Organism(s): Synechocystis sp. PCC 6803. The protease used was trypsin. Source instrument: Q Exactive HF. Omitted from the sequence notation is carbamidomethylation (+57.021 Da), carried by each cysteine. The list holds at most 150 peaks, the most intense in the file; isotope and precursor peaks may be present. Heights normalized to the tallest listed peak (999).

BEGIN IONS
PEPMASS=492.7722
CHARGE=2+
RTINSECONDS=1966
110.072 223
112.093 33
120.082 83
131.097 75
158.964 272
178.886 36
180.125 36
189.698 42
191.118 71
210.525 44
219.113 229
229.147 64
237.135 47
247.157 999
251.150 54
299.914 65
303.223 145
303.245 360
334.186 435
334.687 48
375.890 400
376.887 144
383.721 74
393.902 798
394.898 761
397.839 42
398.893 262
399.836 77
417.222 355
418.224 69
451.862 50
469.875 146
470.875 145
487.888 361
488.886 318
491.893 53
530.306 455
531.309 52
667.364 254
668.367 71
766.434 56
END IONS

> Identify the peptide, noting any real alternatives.
FAVHLGANR [99%]

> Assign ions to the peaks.
| m/z | ion |
|---|---|
| 110.072 | Imm-H |
| 120.082 | Imm-F |
| 191.118 | a2 |
| 219.113 | b2 |
| 334.186 | y6(2+) |
| 334.687 | y6(2+) 13C |
| 383.721 | y7(2+) |
| 417.222 | y4 |
| 418.224 | y4 13C |
| 530.306 | y5 |
| 531.309 | y5 13C |
| 667.364 | y6 |
| 668.367 | y6 13C |
| 766.434 | y7 |